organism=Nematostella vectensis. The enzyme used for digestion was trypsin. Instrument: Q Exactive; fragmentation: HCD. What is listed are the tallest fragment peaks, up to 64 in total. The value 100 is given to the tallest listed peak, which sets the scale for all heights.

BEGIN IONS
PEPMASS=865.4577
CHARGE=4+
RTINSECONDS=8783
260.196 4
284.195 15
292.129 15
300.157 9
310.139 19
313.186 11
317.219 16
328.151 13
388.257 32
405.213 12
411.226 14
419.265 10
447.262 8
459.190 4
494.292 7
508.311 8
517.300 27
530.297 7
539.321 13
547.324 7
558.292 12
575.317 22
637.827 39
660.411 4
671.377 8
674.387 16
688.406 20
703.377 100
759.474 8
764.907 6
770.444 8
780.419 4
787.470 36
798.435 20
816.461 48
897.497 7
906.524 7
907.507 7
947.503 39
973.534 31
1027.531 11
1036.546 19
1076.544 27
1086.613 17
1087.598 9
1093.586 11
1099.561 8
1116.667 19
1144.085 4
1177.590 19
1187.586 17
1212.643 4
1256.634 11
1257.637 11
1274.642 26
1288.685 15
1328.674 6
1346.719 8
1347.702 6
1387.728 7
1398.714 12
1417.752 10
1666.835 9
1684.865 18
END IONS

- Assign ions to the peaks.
  y(2) at 260.196, y(3) at 317.219, y(4) at 388.257, y(5) at 517.300, y(6) at 703.377, y(7) at 816.461, y(8) at 947.503, y(9) at 1076.544, y(10) at 1177.590, y(11) at 1274.642, y(11)++ at 637.827, y(15) at 1684.865, y(19)++ at 1036.546, b(3) at 284.195, b(4) at 447.262, b(5) at 575.317, b(6) at 688.406, b(7) at 787.470, b(9) at 973.534, b(10) at 1086.613, b(12) at 1288.685, b(13) at 1387.728, y(11)-H2O at 1256.634, y(11)-NH3 at 1257.637, y(15)-H2O at 1666.835, y(19)-H2O++ at 1027.531, b(5)-NH3 at 558.292, b(6)-NH3 at 671.377, b(7)-NH3 at 770.444, a(4) at 419.265, a(5) at 547.324, a(6) at 660.411, a(7) at 759.474, internal YQ at 292.129, internal GEI at 300.157, internal EPT-H2O at 310.139, internal EPT at 328.151, internal LYQ at 405.213, internal PIAE at 411.226, internal PTEM at 459.190

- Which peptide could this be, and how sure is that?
  LGLYQLVGEISDVGTTKPIAEPTEMLWEAGIK
Match confidence: firm, 99%

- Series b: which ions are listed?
  b3, b4, b5, b6, b7, b9, b10, b12 and b13.

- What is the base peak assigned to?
  The annotation at m/z 703.377 is y(6), which stands for the last 6 residues (WEAGIK), charge 1+.